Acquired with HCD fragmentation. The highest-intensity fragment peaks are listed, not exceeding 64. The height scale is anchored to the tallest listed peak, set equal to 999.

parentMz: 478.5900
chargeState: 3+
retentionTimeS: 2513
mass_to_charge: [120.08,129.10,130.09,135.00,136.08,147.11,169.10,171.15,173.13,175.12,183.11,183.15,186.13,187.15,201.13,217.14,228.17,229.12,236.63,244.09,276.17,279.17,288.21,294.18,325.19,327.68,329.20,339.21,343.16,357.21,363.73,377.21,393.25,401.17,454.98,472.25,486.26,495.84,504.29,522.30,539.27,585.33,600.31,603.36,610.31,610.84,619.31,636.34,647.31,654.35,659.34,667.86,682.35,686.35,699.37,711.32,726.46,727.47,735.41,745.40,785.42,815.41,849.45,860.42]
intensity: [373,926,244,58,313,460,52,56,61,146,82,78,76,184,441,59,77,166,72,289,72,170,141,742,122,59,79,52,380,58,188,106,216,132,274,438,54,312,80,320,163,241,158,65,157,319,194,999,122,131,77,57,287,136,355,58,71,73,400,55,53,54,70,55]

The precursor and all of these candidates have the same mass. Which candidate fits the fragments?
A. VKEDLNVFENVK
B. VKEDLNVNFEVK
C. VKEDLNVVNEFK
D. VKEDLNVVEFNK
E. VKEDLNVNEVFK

It's E: VKEDLNVNEVFK.

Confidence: 90%
Marked peaks:
- 147.11: y1
- 294.18: y2
- 393.25: y3
- 522.30: y4
- 636.34: y5
- 735.41: y6
- 849.45: y7
- 667.86: y11²⁺
- 228.17: b2
- 357.21: b3
- 472.25: b4
- 236.63: b4²⁺
- 585.33: b5
- 699.37: b6
- 129.10: y1-H2O
- 130.09: y1-NH3
- 276.17: y2-H2O
- 504.29: y4-H2O
- 619.31: y5-NH3
- 659.34: y11-NH3²⁺
- 339.21: b3-H2O
- 682.35: b6-NH3
- 201.13: DL-CO internal
- 229.12: DL internal
- 244.09: NE internal
- 343.16: DLN internal
- 486.26: KEDL internal
- 120.08: F immonium